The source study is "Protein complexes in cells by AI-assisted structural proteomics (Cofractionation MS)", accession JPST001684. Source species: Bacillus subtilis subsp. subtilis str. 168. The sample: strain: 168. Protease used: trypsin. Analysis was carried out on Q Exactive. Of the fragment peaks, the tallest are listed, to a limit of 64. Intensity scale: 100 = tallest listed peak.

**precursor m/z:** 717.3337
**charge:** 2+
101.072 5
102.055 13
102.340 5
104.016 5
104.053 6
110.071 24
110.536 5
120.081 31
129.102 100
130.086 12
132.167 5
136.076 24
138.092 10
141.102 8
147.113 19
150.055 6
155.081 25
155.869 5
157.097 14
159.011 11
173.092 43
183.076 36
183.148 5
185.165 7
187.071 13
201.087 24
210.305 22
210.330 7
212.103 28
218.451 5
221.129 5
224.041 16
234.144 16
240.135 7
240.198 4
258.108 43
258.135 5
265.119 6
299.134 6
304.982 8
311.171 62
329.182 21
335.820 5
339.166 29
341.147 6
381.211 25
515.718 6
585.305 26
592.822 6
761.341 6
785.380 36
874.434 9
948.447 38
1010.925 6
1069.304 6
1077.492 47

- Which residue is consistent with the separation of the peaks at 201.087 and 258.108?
  Peak-to-peak difference 57.021; matches glycine (G), residue mass 57.021.

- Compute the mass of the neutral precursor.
  1432.653 Da, calculated as (m/z − 1.00728) × 2.

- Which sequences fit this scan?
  {"EAGVEYAEGFFSK": "99%"}

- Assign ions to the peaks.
  147.113 (y1), 234.144 (y2), 381.211 (y3), 585.305 (y5), 785.380 (y7), 948.447 (y8), 1077.492 (y9), 201.087 (b2), 258.108 (b3), 129.102 (y1-H2O), 130.086 (y1-NH3), 183.076 (b2-H2O), 339.166 (b4-H2O), 102.055 (a1), 173.092 (a2), 157.097 (int(GV)), 187.071 (int(EG)), 120.081 (imm(F)), 136.076 (imm(Y))

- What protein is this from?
  N-acetyl-alpha-D-glucosaminyl L-malate deacetylase 1 (bshB1, P42981), residues 210 to 222.